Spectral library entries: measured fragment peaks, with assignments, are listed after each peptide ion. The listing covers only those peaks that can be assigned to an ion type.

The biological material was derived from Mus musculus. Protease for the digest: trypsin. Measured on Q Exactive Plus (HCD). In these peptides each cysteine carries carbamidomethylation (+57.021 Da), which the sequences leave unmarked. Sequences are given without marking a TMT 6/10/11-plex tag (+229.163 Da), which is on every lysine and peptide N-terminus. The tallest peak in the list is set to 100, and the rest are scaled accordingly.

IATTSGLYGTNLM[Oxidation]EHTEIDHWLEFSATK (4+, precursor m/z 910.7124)
110.071(100) <H immonium>, 120.081(14) <F immonium>, 136.075(71) <Y immonium>, 159.091(89) <W immonium>, 225.098(6) <int. DH-CO>, 230.170(82) <cleaved tag>
243.133(4) <int. EI>, 253.092(5) <int. DH>, 272.175(9) <int. WL-CO>, 300.170(5) <int. WL>, 315.258(18) <a1>, 324.145(4) <int. HW>
343.253(34) <b1>, 376.275(46) <y1>, 414.290(27) <b2>, 477.322(40) <y2>, 515.339(10) <b3>, 548.359(33) <y3>
616.385(8) <b4>, 635.391(54) <y4>, 703.419(8) <b5>, 742.428(5) <b6-H2O>, 760.438(47) <b6>, 782.458(44) <y5>
845.525(8) <a7>, 873.521(42) <b7>, 893.490(8) <y6-H2O>, 1024.584(26) <y7>, 1036.589(15) <b8>, 1093.609(6) <b9>
1138.555(4) <b19-NH3++>, 1147.061(11) <b19++>, 1210.661(6) <y8>, 1308.698(5) <b11>
How sure: 0.99